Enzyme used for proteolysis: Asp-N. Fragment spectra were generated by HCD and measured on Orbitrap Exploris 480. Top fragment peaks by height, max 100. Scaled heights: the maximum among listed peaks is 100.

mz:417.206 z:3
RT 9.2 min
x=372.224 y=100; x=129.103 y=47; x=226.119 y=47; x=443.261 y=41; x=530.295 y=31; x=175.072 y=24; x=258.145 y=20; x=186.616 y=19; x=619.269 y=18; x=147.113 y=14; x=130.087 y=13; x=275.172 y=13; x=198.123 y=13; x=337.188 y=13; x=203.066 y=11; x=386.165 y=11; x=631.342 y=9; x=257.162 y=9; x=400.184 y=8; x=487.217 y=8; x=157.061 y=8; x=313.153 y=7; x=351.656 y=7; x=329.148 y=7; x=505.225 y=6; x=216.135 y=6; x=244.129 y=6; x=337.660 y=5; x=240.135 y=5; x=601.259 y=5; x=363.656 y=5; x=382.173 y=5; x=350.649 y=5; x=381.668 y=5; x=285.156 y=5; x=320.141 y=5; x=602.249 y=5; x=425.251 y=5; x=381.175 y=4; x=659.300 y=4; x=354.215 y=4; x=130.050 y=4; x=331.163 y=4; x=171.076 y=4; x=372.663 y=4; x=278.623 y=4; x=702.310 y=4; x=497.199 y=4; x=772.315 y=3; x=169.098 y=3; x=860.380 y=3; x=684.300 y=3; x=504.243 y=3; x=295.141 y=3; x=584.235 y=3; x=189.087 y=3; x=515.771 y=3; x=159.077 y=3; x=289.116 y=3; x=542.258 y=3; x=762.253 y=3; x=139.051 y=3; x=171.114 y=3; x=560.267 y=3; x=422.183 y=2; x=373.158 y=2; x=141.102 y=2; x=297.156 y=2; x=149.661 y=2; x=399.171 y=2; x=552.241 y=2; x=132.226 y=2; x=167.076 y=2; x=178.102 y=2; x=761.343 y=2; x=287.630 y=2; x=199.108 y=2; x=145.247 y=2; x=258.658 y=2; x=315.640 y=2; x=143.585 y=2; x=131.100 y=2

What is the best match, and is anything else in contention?
DSKSSNTSAPQK, probability 99%

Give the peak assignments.
129.103 (y1-H2O); 130.087 (y1-NH3); 141.102 (internal-AP-CO); 147.113 (y1); 159.077 (internal-SA); 169.098 (internal-AP); 171.076 (internal-TS-H2O); 175.072 (a2); 178.102 (y3-NH3++); 186.616 (y3++); 189.087 (internal-TS); 198.123 (internal-PQ-CO); 203.066 (b2); 216.135 (internal-SK); 226.119 (internal-PQ); 257.162 (y2-H2O); 258.145 (y2-NH3); 275.172 (y2); 289.116 (internal-SSN); 297.156 (internal-APQ); 313.153 (b3-H2O); 331.163 (b3); 351.656 (b7-H2O++); 354.215 (y3-H2O); 372.224 (y3); 400.184 (b4-H2O); 425.251 (y4-H2O); 443.261 (y4); 487.217 (b5-H2O); 505.225 (b5); 530.295 (y5); 601.259 (b6-H2O); 619.269 (b6); 631.342 (y6); 702.310 (b7-H2O); 860.380 (b9-H2O)